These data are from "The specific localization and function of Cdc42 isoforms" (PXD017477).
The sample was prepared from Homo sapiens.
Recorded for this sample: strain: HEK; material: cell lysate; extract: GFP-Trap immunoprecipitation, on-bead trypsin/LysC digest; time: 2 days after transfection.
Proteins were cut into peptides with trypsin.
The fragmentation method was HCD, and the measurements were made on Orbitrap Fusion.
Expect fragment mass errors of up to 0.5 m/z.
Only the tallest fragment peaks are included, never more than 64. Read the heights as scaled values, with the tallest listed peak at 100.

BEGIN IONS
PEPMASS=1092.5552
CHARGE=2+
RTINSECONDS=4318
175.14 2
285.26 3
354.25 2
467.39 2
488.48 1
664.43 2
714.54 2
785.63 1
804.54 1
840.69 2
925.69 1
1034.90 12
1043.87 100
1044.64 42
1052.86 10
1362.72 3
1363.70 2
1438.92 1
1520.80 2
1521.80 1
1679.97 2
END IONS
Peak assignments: y1 175.14, y4 488.48, y6 714.54, y11 1362.72, y13 1520.80, b2 285.26, b5 664.43, b3-H3PO4 354.25, b4-H3PO4 467.39, b7-H2O 804.54, b14-NH3 1679.97, parent-H3PO4^2+ 1043.87, y11 13C 1363.70, y13 13C 1521.80
Best hit: RKS(+79.97)LVGTPYWMAPELISR (good)
PTMs: phosphorylation on S3; Mass error: -0.2 ppm; Matched intensity: 64%; Bonds covered: 6 of 17; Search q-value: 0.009; Protein match: Serine/threonine-protein kinase PAK 4 (PAK4, O96013); Location: 472-489; Precursor neutral mass: 2183.096 Da; Order taken from the database: R1-K2, S3-V5, G6-T7, P8-A12, P13-E14, L15-S17